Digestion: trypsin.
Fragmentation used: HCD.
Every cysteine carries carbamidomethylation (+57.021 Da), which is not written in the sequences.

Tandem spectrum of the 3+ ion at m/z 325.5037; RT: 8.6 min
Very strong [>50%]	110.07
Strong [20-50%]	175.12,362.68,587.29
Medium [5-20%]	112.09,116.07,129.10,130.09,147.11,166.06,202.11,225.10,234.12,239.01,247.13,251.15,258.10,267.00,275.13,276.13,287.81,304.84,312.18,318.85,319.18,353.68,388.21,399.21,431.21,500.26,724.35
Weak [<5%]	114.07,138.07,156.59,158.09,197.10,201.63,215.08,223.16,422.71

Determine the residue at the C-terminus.
Arginine [R].

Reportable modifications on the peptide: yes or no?
No, there is none to report.

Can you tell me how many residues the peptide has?
8 residues.

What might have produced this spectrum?
#1 IHHSTSHR - firm, 99%

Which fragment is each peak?
| m/z | ion |
|---|---|
| 110.07 | immonium H |
| 112.09 | immonium R-NH3 |
| 156.59 | y2++ |
| 158.09 | y1-NH3 |
| 175.12 | y1 |
| 197.10 | HS-CO internal |
| 223.16 | a2 |
| 225.10 | HS internal |
| 247.13 | HH-CO internal |
| 251.15 | b2 |
| 275.13 | HH internal |
| 287.81 | y7+++ |
| 312.18 | y2 |
| 353.68 | y6-H2O++ |
| 362.68 | y6++ |
| 388.21 | b3 |
| 399.21 | y3 |
| 431.21 | y7++ |
| 500.26 | y4 |
| 587.29 | y5 |
| 724.35 | y6 |